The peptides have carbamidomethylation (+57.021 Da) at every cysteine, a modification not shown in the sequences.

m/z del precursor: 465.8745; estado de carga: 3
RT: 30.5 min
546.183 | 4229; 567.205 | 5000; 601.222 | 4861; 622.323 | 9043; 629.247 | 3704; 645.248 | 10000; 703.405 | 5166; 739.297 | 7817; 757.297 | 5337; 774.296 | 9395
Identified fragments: no assignments
Peptide: not identified
Precursor neutral mass: 1394.602 Da

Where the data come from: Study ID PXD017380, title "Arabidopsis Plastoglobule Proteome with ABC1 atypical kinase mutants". Derived from Arabidopsis thaliana. The sample: strain: Col-0; time: 2.5 weeks growth; medium: soil, 16 hour photoperiod. Digested with trypsin. Acquisition was done on Q Exactive.